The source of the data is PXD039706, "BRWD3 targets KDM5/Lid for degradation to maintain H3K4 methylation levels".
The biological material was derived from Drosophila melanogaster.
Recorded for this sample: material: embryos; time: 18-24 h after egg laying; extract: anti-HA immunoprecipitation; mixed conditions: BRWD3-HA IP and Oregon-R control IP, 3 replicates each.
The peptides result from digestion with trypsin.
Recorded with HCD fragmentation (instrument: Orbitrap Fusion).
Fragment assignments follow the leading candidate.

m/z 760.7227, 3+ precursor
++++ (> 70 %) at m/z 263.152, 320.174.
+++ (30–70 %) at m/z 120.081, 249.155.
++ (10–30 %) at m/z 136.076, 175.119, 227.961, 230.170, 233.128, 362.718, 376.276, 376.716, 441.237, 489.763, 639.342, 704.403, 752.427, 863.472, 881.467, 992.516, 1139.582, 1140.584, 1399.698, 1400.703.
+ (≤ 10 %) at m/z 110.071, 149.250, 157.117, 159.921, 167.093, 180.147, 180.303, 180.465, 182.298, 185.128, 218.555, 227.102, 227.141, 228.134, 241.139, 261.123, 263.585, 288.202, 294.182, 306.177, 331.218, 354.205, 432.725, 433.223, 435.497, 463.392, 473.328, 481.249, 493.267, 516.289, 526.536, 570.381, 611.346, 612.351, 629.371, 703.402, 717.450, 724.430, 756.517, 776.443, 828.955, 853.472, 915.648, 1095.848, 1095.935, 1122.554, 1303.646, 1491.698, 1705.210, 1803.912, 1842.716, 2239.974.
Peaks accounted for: {"110.071": "immonium H", "120.081": "immonium F", "136.076": "immonium Y", "175.119": "y1", "227.102": "EP internal", "228.134": "NL internal", "230.170": "tag ion", "233.128": "PY-CO internal", "261.123": "PY internal", "263.152": "b2 2+", "288.202": "y2", "320.174": "b3 2+", "331.218": "b1", "376.716": "b4 2+", "432.725": "b5-NH3 2+", "441.237": "b5 2+", "481.249": "b6-NH3 2+", "489.763": "b6 2+", "516.289": "y4", "611.346": "a3", "612.351": "y5-NH3", "629.371": "y5", "639.342": "b3", "724.430": "a4", "752.427": "b4", "776.443": "y6", "853.472": "a5", "863.472": "y7", "881.467": "b5", "992.516": "y8", "1122.554": "y9-NH3", "1139.582": "y9", "1140.584": "prec 2+", "1399.698": "y11", "1400.703": "y11 isotope"}
Best match: [TMT6plex]-TH[Carbamidomethyl]NLEPYFESFINNLR (prob. 90%)
Monoisotopic mass: 2279.1538 Da
Precursor mass error: -3.3 ppm
Protein: Keratin, type II cytoskeletal 1 (KRT1, P04264)
Position in protein: 224-239
Measured neutral mass: 2279.146 Da